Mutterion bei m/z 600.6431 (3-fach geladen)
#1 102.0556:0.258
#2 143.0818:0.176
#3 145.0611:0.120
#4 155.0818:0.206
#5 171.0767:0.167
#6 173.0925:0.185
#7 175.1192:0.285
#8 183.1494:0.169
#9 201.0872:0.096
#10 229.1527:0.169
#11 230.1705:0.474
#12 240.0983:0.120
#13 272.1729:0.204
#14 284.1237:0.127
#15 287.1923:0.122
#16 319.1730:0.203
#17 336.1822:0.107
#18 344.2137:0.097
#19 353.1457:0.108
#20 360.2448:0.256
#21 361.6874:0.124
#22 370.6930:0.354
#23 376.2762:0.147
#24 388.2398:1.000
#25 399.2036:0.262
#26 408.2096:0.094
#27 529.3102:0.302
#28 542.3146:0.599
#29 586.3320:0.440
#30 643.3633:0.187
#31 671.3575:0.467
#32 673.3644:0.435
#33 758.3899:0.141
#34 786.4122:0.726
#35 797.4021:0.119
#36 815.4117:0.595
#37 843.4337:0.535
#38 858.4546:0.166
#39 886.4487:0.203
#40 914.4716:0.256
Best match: [+229.1629]-GTPGESGAAGP[+15.9949]SGPIGSR - highly likely, 90%
Mods: a TMT 6/10/11-plex tag on the N-terminus and oxidation on P11
Calculated mass: 1798.9012 Da
Share of listed intensity explained: 82%
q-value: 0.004
Species: Mus musculus
Measured neutral mass: 1798.907 Da
Order not fixed by the main ion series: P3-G4, P14-I15, G16-S17
Peak assignments: 388.2398 = b2+; 786.4122 = y8+; 542.3146 = b4+; 815.4117 = b7+; 843.4337 = y9+; 230.1705 = tag ion; 671.3575 = b5+; 586.3320 = y6+; 673.3644 = y7+; 529.3102 = y5+; 175.1192 = y1+; 102.0556 = immonium E; 914.4716 = y10+; 360.2448 = a2+; 155.0818 = PG internal; 886.4487 = b8+; 319.1730 = y3+; 643.3633 = a5+; 173.0925 = P[+15.9949]S-CO internal; 143.0818 = AA internal; 171.0767 = GP[+15.9949] internal; 858.4546 = a8+; 758.3899 = b6+; 284.1237 = PGE internal; 287.1923 = b1+; 145.0611 = SG internal; 797.4021 = b7-H2O+; 201.0872 = P[+15.9949]S internal

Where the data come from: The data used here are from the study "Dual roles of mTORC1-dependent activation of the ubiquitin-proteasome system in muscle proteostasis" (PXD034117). Sample origin: Mus musculus. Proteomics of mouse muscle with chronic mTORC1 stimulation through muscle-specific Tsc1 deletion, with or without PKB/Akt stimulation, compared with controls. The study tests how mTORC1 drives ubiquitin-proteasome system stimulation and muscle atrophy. Sample details: material: skeletal muscle. The enzyme used for digestion was trypsin. Mass spectrometer used: Q Exactive HF.